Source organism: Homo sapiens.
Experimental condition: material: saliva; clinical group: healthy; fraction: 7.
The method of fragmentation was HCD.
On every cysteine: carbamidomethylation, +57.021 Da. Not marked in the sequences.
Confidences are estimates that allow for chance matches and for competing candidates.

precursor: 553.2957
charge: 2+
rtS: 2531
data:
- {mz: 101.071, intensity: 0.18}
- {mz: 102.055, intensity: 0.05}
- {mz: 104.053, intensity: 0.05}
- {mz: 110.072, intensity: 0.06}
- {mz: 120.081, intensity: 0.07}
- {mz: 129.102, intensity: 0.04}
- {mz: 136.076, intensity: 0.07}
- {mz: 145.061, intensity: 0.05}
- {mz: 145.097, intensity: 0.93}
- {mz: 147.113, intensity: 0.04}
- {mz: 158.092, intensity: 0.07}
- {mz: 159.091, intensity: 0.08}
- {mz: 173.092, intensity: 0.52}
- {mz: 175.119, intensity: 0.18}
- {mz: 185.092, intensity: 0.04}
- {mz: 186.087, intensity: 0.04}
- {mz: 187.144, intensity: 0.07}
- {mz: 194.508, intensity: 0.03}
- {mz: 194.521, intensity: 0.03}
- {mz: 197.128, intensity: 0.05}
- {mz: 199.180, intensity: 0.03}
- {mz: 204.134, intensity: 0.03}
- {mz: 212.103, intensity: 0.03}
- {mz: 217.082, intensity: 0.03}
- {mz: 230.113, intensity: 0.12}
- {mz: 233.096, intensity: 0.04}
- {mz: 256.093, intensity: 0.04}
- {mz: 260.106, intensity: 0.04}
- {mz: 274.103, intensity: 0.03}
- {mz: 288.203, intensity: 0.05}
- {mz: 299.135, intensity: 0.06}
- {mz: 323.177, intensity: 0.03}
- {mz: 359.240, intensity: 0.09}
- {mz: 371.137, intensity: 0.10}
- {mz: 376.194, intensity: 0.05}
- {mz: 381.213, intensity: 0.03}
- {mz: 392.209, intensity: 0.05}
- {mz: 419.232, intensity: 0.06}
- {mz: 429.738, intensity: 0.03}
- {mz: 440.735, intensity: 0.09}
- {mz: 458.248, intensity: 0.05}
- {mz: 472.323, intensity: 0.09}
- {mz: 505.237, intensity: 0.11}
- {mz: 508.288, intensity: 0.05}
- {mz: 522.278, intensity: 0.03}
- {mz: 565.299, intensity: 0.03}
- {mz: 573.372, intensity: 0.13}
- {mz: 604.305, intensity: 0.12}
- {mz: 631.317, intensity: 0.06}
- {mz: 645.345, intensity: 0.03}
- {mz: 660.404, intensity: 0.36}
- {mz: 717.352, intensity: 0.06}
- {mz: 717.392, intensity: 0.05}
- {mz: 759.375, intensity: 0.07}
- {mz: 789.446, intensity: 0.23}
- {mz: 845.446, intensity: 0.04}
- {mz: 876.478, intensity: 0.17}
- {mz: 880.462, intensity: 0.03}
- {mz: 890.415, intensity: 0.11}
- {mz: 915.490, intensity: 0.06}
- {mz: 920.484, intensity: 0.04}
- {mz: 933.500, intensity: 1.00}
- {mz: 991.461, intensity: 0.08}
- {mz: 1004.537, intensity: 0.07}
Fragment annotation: 175.119 (y1 +R) | 288.203 (y2 +L) | 359.240 (y3 +A) | 472.323 (y4 +L) | 573.372 (y5 +T) | 660.404 (y6 +S) | 789.446 (y7 +E) | 876.478 (y8 +S) | 933.500 (y9 +G) | 1004.537 (y10 +A) | 173.092 (b2 +TA) | 230.113 (b3 +G) | 158.092 (y1-NH3) | 429.738 (y8-H2O²⁺) | 915.490 (y9-H2O) | 458.248 (y9-H2O²⁺) | 212.103 (b3-H2O) | 299.135 (b4-H2O) | 145.097 (a2) | 145.061 (internal GS) | 217.082 (internal SE) | 256.093 (internal GSE-H2O) | 274.103 (internal GSE) | 102.055 (imm. E)
Interpretation: TAGSESTLALR
Confidence: almost certain
Close rivals: none
PTMs: none
Monoisotopic mass: 1104.5775 Da
Mass error: -0.6 ppm
Intensity explained: 66%
Protein: Scavenger receptor cysteine-rich domain-containing protein DMBT1 (DMBT1, Q9UGM3)
Residues: 1500-1510
Taxon: Homo sapiens
Order not fixed by the main ion series: none